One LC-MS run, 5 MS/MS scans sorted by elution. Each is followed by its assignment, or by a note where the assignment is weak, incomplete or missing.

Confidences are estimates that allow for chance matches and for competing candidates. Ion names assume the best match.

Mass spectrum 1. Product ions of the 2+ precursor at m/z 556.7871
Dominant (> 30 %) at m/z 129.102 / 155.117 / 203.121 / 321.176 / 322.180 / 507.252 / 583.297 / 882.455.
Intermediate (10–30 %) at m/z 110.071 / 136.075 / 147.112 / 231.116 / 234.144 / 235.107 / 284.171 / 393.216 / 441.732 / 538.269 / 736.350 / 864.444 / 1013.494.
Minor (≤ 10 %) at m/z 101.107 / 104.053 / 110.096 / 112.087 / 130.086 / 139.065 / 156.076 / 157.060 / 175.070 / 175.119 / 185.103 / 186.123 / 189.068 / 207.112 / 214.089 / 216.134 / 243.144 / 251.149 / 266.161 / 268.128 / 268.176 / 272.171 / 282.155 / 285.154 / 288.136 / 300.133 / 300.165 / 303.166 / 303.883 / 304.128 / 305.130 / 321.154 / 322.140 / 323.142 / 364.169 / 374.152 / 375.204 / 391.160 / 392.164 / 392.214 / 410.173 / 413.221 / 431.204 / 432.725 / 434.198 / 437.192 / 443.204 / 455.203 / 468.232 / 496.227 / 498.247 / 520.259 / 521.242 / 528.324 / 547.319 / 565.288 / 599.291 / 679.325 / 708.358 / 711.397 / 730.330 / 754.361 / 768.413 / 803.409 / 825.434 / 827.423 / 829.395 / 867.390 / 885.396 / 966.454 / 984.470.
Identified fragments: 147.11 is y1 +K | 284.17 is y2 +H | 583.30 is y4 +PW(ox) | 711.40 is y5 +K | 768.41 is y6 +G | 825.43 is y7 +G | 413.22 is y7(2+) | 882.46 is y8 +G | 441.73 is y8(2+) | 1013.49 is y9 +M | 507.25 is y9(2+) | 231.12 is b2 +VM | 288.14 is b3 +G | 829.40 is b8 | 966.45 is b9 +H | 129.10 is y1-H2O | 130.09 is y1-NH3 | 266.16 is y2-H2O | 468.23 is y3-H2O | 565.29 is y4-H2O | 203.12 is a2 | 186.12 is int. GK | 189.07 is int. MG | 243.14 is int. GGK | 300.13 is int. PW(ox) | 300.17 is int. GGGK | 437.19 is int. PW(ox)H | 101.11 is K immonium | 104.05 is M immonium | 110.07 is H immonium
What it could be:
- VMGGGKPW(ox)HK (70%)

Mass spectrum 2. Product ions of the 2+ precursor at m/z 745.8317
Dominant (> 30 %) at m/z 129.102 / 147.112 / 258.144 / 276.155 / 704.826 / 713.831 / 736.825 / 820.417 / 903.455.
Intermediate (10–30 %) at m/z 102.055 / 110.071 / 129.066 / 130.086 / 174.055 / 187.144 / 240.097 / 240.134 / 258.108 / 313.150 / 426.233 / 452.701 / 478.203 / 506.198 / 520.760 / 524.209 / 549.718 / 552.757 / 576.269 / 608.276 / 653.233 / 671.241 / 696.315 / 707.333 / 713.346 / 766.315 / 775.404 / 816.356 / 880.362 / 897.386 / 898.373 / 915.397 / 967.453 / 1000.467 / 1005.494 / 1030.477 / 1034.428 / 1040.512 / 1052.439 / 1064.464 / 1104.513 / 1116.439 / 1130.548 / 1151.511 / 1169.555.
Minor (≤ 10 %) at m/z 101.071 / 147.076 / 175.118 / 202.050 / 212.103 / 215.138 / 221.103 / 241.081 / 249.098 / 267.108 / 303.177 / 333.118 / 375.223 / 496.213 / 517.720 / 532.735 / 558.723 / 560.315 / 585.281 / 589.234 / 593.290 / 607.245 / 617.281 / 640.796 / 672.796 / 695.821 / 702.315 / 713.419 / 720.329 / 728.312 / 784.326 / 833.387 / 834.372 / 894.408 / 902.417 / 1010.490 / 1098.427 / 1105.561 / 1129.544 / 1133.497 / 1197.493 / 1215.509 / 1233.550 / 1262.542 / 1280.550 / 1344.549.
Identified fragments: 147.11 is y1 +K | 276.16 is y2 +E | 375.22 is y3 +V | 593.29 is y4 +W(diox) | 707.33 is y5 +N | 820.42 is y6 +I | 967.45 is y7 +M(ox) | 1104.51 is y8 +H | 552.76 is y8(2+) | 1233.55 is y9 +E | 617.28 is y9(2+) | 258.11 is b2 +EQ | 524.21 is b4 +EH | 671.24 is b5 +M(ox) | 784.33 is b6 +I | 898.37 is b7 +N | 1116.44 is b8 +W(diox) | 558.72 is b8(2+) | 1215.51 is b9 +V | 1344.55 is b10 +E | 129.10 is y1-H2O | 130.09 is y1-NH3 | 258.14 is y2-H2O | 576.27 is y4-NH3 | 903.46 is y7-CH4SO | 1040.51 is y8-CH4SO | 520.76 is y8-CH4SO(2+) | 1169.56 is y9-CH4SO | 585.28 is y9-CH4SO(2+) | 608.28 is y9-H2O(2+) | 672.80 is y10-NH3(2+) | 240.10 is b2-H2O | 241.08 is b2-NH3 | 506.20 is b4-H2O | 607.25 is b5-CH4SO | 653.23 is b5-H2O | 720.33 is b6-CH4SO | 766.32 is b6-H2O | 834.37 is b7-CH4SO | 880.36 is b7-H2O | 1052.44 is b8-CH4SO | 1098.43 is b8-H2O | 549.72 is b8-H2O(2+) | 1151.51 is b9-CH4SO | 1197.49 is b9-H2O | 1280.55 is b10-CH4SO | 102.06 is a1 | 496.21 is a4 | 713.83 is precursor-CH4SO(2+) | 736.83 is precursor-H2O(2+) | 249.10 is int. EH-H2O | 267.11 is int. EH | 333.12 is int. NW(diox) | 101.07 is Q immonium | 110.07 is H immonium
What it could be:
- EQEHM(ox)INW(diox)VEK (90%)
Chemical formula: C63H95N17O23S
Stretches of unproven order: E1-Q2

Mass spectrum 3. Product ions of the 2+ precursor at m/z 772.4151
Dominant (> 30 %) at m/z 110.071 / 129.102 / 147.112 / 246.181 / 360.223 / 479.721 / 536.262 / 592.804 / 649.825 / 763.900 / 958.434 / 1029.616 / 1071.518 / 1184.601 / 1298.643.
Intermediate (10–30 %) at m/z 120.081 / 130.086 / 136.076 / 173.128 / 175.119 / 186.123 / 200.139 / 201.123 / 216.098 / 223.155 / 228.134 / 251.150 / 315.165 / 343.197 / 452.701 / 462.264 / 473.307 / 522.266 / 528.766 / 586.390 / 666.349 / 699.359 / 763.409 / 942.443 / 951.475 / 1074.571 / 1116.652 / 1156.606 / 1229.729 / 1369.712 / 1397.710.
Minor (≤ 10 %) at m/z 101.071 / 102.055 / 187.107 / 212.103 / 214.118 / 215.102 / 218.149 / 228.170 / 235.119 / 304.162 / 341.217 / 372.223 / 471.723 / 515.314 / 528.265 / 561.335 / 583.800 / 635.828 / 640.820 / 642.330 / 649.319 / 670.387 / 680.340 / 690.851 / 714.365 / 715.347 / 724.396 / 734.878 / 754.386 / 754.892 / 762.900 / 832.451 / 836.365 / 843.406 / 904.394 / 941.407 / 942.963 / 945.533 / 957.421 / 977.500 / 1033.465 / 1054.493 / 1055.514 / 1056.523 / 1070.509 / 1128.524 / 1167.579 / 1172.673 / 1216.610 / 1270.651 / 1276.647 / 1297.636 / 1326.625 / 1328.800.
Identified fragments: none made
What it could be: not identified

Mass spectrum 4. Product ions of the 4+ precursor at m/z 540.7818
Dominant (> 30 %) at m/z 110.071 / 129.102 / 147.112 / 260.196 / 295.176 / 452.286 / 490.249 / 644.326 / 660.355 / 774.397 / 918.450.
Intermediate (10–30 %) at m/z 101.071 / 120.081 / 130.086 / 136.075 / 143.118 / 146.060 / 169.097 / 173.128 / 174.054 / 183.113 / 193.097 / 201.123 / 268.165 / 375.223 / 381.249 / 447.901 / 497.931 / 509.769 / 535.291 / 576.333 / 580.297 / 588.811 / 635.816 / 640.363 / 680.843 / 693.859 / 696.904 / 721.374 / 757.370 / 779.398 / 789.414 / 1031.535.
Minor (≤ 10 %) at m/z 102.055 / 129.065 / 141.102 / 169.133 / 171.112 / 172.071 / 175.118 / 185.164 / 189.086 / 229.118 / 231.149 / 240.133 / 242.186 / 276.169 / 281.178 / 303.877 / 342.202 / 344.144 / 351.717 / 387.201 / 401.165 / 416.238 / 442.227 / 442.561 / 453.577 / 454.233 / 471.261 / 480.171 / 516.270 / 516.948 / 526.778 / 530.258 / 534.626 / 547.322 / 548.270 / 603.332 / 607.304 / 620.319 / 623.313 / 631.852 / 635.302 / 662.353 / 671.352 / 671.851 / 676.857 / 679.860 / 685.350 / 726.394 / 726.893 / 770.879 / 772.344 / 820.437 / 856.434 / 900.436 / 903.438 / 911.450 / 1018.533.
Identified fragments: 147.11 is y1 +K | 260.20 is y2 +I | 375.22 is y3 +D | 490.25 is y4 +D | 603.33 is y5 +L | 660.36 is y6 +G | 774.40 is y7 +N | 276.17 is b2 +KF | 547.32 is b5 +TGI | 471.26 is b8(2+) +KHE | 580.30 is b9(2+) +W(diox) | 387.20 is b9(3+) | 644.33 is b10(2+) +Q | 693.86 is b11(2+) +V | 779.40 is b13(2+) +NG | 129.10 is y1-H2O | 130.09 is y1-NH3 | 242.19 is y2-H2O | 757.37 is y7-NH3 | 856.43 is y8-NH3 | 635.82 is b10-NH3(2+) | 685.35 is b11-NH3(2+) | 770.88 is b13-NH3(2+) | 344.14 is int. LDD | 401.17 is int. GLDD | 101.07 is Q immonium | 102.06 is E immonium | 110.07 is H immonium | 120.08 is F immonium
What it could be:
- KFTGIKHEW(diox)QVNGLDDIK (90%)
Chemical formula: C97H150N26O30
Stretches of unproven order: K1-F2, T3-I5, K6-E8

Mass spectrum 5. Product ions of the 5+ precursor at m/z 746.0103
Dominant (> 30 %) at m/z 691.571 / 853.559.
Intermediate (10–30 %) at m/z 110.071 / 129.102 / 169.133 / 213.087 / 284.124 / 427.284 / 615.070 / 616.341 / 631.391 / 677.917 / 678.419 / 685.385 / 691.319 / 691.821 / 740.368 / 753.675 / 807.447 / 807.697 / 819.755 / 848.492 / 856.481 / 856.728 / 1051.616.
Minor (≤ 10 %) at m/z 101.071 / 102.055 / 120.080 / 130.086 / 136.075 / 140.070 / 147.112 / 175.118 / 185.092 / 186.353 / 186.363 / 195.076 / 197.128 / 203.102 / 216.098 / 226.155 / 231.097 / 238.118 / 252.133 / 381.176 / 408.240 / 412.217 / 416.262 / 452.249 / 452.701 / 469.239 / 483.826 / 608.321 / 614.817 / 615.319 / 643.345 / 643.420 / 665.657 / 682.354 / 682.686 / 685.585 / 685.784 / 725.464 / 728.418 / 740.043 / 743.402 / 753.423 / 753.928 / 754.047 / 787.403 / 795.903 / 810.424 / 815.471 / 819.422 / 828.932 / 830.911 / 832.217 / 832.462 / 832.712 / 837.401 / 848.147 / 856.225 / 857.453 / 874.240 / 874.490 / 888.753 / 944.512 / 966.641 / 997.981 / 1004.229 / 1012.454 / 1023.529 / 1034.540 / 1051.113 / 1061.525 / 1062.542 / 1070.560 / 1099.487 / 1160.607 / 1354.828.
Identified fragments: 147.11 is y1 +K | 643.42 is y5 | 853.56 is y7 +PI | 427.28 is y7(2+) | 966.64 is y8 +I | 483.83 is y8(2+) | 1354.83 is y12 | 677.92 is y12(2+) | 1051.11 is y20(2+) | 848.15 is y24(3+) | 1004.23 is y28(3+) | 231.10 is b2 +ET | 129.10 is y1-H2O | 130.09 is y1-NH3 | 213.09 is b2-H2O | 284.12 is b3-H2O | 381.18 is b4-H2O | 102.06 is a1 | 203.10 is a2 | 252.13 is int. PGP | 412.22 is int. PVSQ | 469.24 is int. PENK | 101.07 is Q immonium | 110.07 is H immonium | 678.42 is y12(2+) isotope | 1051.62 is y20(2+) isotope
What it could be:
- ETAPVSQPENKPESKPGPVGPELPPGHIPIQVIRK via the M+3 peak (75%)
- ETAPVSQPEN(deam)KPESKPGPVGPELPPGHIPIQVIRK via the M+2 peak (10%)

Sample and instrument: Sampled organism(s): Homo sapiens. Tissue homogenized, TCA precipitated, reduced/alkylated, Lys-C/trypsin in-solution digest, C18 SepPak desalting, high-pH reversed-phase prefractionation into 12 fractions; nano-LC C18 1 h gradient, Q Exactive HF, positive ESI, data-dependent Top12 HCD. Recorded for this sample: material: right atrium biopsy; clinical group: mitral valve regurgitation; fraction: 11. The digestion used trypsin. Fragmented using HCD.